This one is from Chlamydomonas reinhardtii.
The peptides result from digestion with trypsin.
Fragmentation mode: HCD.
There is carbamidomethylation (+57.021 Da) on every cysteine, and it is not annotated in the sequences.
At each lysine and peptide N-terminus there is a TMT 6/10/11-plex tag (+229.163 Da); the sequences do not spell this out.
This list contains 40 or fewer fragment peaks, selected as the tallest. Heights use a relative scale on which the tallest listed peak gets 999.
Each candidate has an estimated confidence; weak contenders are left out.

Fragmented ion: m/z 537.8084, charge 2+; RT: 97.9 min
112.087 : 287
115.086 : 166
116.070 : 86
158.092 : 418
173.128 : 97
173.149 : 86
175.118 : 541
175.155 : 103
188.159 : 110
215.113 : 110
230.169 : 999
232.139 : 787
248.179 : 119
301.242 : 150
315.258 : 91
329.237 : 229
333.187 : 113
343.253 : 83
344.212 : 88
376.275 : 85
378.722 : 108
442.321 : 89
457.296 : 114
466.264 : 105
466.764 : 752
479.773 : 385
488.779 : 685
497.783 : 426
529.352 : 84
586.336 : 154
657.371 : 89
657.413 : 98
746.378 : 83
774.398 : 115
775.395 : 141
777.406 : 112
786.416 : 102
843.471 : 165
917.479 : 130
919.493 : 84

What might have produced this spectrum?
VLSAGADGR
Estimated probability: 99%

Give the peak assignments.
y1 (175.118), y2 (232.139), y8 (746.378), b1 (329.237), b2 (442.321), b3 (529.352), b5 (657.413), b7 (843.471), y1-NH3 (158.092), y2-NH3 (215.113), a1 (301.242), immonium R-NH3 (112.087), cleaved tag (230.169)